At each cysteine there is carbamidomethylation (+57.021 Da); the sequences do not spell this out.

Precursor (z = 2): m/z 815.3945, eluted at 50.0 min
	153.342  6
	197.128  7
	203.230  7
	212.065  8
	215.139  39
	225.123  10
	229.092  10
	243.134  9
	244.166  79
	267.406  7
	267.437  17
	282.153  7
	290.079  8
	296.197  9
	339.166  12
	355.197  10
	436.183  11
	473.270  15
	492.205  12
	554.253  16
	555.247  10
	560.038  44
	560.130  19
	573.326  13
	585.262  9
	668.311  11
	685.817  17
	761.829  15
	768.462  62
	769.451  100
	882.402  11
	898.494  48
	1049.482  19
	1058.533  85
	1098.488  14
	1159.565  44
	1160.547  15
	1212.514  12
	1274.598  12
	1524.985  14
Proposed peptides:
1) ELNNTCEPVVTQ(+0.98)PK (99%)
Chemical formula: C68H112N18O26S
Calculated monoisotopic mass: 1628.7716 Da
Mass error: +1.8 ppm
Explained intensity: 60%
Bond coverage: 7 of 13
Neutral mass: 1628.774 Da
Labelled peaks: 244.17 -> y2, 573.33 -> y5, 769.45 -> y7, 898.49 -> y8, 1058.53 -> y9, 1159.57 -> y10, 243.13 -> b2, 355.20 -> y3-H2O, 685.82 -> y12-NH3 2+, 225.12 -> b2-H2O, 339.17 -> b3-H2O, 554.25 -> b5-H2O, 555.25 -> b5-NH3, 215.14 -> a2, 197.13 -> int(PV), 229.09 -> int(NN), 290.08 -> int(CE), 296.20 -> int(PVV)

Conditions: The specimen is from Homo sapiens. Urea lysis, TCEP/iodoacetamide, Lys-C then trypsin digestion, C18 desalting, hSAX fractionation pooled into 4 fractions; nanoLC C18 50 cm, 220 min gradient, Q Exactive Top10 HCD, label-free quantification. Conditions of this sample: strain: NB4; material: cells; medium: RPMI-1640; method: label-free nanoLC-MS/MS, Q Exactive, Top10 HCD. Cleaved with trypsin. Fragmented using HCD.